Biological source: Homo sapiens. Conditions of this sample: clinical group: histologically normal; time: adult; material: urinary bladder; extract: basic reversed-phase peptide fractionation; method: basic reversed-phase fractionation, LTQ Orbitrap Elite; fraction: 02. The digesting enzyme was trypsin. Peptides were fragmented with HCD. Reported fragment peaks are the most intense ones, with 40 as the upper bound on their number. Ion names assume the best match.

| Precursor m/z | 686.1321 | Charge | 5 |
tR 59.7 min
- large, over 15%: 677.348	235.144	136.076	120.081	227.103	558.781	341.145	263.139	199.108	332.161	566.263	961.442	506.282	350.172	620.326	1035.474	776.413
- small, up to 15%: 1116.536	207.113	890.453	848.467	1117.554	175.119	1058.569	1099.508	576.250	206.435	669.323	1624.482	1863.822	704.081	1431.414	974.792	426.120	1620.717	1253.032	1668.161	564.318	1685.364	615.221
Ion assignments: 120.081 = imm. F, 136.076 = imm. Y, 175.119 = y1, 199.108 = internal PE-CO, 227.103 = internal PE, 235.144 = a2, 263.139 = b2, 332.161 = b3-H2O, 341.145 = internal PEN, 350.172 = b3, 506.282 = y4, 558.781 = y11^2+, 620.326 = y6, 677.348 = y7, 776.413 = y8, 890.453 = y9, 961.442 = b16^2+
Putative IDs:
1) YVSVPEKDLEKTEEC[+57.0215]NFLEPENVGGGPPHR: 0.90
Modifications: carbamidomethylation on C15; Monoisotopic mass: 3425.6198 Da; Precursor mass error: +1.3 ppm; Bonds covered: 10 of 29